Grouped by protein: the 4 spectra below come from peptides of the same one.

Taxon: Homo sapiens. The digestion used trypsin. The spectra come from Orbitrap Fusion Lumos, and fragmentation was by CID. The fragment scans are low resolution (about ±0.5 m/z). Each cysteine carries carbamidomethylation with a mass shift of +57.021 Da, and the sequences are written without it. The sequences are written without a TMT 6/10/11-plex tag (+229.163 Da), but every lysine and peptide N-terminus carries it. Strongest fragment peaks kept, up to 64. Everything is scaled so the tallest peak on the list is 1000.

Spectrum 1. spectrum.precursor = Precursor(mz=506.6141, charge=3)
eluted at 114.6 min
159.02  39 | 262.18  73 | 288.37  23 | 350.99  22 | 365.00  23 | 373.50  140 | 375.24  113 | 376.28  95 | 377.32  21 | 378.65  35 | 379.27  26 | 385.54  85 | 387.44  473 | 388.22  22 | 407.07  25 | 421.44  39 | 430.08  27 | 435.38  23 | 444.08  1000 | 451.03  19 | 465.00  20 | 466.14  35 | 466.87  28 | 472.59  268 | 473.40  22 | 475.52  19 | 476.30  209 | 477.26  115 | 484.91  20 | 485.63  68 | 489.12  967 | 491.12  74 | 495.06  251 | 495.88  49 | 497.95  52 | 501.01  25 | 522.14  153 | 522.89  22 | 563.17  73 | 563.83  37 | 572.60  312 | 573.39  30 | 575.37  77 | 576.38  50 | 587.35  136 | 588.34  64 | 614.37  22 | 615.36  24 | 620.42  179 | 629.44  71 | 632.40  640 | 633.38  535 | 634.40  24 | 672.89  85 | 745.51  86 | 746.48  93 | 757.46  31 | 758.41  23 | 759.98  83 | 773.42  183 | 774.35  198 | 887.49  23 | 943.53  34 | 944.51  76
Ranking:
1. DNQWLGVTLSR, very strong
Explained peaks: 262.18 [y2], 375.24 [y3], 476.30 [y4], 575.37 [y5], 288.37 [y5²⁺], 632.40 [y6], 745.51 [y7], 373.50 [y7²⁺], 773.42 [b4], 387.44 [b4²⁺], 444.08 [b5²⁺], 943.53 [b6], 472.59 [b6²⁺], 572.60 [b8²⁺], 614.37 [y6-H2O], 615.36 [y6-NH3], 587.35 [b3 or y10²⁺], 159.02 [imm. W]

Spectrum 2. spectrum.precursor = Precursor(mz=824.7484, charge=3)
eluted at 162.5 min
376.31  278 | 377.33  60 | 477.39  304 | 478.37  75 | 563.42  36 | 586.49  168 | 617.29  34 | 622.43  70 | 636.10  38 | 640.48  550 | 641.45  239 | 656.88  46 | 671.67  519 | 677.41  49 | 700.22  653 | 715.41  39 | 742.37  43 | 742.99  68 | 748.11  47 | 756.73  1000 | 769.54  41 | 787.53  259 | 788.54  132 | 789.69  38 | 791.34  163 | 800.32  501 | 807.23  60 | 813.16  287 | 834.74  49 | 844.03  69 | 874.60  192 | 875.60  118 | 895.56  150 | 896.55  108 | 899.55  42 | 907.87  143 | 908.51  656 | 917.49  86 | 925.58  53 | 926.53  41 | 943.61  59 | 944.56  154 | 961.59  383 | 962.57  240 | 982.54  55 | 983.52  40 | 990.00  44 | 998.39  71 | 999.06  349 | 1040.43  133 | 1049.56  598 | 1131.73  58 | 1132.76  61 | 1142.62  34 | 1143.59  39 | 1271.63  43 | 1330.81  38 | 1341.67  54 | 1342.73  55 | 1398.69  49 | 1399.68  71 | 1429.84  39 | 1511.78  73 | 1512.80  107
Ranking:
1. FGENFASCQAGISSFYTK, very strong
Explained peaks: 376.31 [y1], 477.39 [y2], 640.48 [y3], 787.53 [y4], 874.60 [y5], 961.59 [y6], 1131.73 [y8], 1330.81 [y10], 377.33 [b1], 563.42 [b3], 677.41 [b4], 895.56 [b6], 982.54 [b7], 1142.62 [b8], 636.10 [b9²⁺], 1341.67 [b10], 671.67 [b10²⁺], 1398.69 [b11], 700.22 [b11²⁺], 1511.78 [b12], 756.73 [b12²⁺], 800.32 [b13²⁺], 622.43 [y3-H2O], 769.54 [y4-H2O], 943.61 [y6-H2O], 944.56 [y6-NH3], 656.88 [y10-H2O²⁺], 907.87 [b15-H2O²⁺], 791.34 [b13-H2O²⁺ or b13-NH3²⁺], 478.37 [y2 isotope], 641.45 [y3 isotope], 788.54 [y4 isotope], 875.60 [y5 isotope], 896.55 [b6 isotope], 962.57 [y6 isotope], 983.52 [b7 isotope], 1342.73 [b10 isotope]

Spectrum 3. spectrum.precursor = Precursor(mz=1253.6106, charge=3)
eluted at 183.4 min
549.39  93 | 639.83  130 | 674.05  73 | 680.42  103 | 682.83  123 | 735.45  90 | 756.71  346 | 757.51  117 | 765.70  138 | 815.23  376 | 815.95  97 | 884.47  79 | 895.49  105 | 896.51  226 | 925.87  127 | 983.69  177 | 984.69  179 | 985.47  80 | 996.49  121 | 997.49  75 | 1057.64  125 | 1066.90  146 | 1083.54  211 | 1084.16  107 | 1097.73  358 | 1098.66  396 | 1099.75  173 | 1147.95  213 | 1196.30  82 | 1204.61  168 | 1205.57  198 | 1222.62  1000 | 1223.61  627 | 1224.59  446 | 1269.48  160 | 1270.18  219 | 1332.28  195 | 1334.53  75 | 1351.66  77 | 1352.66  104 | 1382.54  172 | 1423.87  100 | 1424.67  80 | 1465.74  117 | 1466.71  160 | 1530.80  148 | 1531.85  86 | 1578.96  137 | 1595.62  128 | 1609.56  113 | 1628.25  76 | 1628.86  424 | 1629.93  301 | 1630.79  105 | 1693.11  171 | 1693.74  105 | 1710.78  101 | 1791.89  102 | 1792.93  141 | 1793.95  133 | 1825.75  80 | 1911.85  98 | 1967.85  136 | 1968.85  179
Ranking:
1. LTVHGFVNPTSFVYGSNDENEPETCMVEK, very strong
Explained peaks: 735.45 [y4], 895.49 [y5], 996.49 [y6], 1222.62 [y8], 1351.66 [y9], 1465.74 [y10], 1967.85 [y15], 984.69 [y15²⁺], 680.42 [b4], 884.47 [b6], 983.69 [b7], 1097.73 [b8], 549.39 [b8²⁺], 765.70 [b12²⁺], 1628.86 [b13], 815.23 [b13²⁺], 1791.89 [b14], 896.51 [b14²⁺], 1083.54 [b18²⁺], 1147.95 [b19²⁺], 1269.48 [b21²⁺], 1628.25 [b27²⁺], 1205.57 [y8-NH3], 1334.53 [y9-NH3], 1423.87 [b24-H2O²⁺], 1204.61 [b20²⁺ or y8-H2O], 1382.54 [b23²⁺ or b11], 997.49 [y6 isotope], 1223.61 [y8 isotope], 1629.93 [b13 isotope], 1968.85 [y15 isotope]

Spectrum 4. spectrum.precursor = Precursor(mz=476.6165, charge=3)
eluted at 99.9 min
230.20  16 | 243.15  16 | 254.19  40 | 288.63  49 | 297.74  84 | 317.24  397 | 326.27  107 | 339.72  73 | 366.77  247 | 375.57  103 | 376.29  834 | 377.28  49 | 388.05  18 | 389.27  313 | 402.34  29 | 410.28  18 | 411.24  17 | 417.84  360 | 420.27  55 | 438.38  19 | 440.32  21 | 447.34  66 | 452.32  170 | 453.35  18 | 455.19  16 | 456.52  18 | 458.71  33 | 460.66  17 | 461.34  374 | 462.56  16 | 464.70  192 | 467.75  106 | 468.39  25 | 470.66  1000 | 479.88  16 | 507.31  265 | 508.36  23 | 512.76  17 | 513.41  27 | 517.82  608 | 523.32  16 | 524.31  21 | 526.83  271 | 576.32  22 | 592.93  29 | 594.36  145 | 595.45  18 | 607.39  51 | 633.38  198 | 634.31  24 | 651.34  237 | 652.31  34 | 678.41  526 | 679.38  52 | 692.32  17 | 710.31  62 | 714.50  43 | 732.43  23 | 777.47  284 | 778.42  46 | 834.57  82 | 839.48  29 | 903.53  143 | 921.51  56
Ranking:
1. TYLAVGSMK, very strong
Explained peaks: 376.29 [y1], 507.31 [y2], 254.19 [y2²⁺], 594.36 [y3], 297.74 [y3²⁺], 651.34 [y4], 326.27 [y4²⁺], 375.57 [y5²⁺], 467.75 [y7²⁺], 607.39 [b3], 678.41 [b4], 339.72 [b4²⁺], 777.47 [b5], 389.27 [b5²⁺], 834.57 [b6], 417.84 [b6²⁺], 921.51 [b7], 461.34 [b7²⁺], 526.83 [b8²⁺], 576.32 [y3-H2O], 633.38 [y4-H2O], 317.24 [y4-H2O²⁺], 732.43 [y5-H2O], 366.77 [y5-H2O²⁺], 402.34 [y6-H2O²⁺], 903.53 [b7-H2O], 452.32 [b7-H2O²⁺], 517.82 [b8-H2O²⁺], 470.66 [p-H2O³⁺], 377.28 [y1 isotope], 508.36 [y2 isotope], 595.45 [y3 isotope], 652.31 [y4 isotope], 679.38 [b4 isotope], 778.42 [b5 isotope]

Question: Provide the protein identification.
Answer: Integrin alpha-4 (ITGA4, P13612).

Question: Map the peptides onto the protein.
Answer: DNQWLGVTLSR (123-133), FGENFASCQAGISSFYTK (191-208), TYLAVGSMK (647-655), LTVHGFVNPTSFVYGSNDENEPETCMVEK (776-804).

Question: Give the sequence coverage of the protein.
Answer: Sequence coverage: 67/1032 residues, 6%.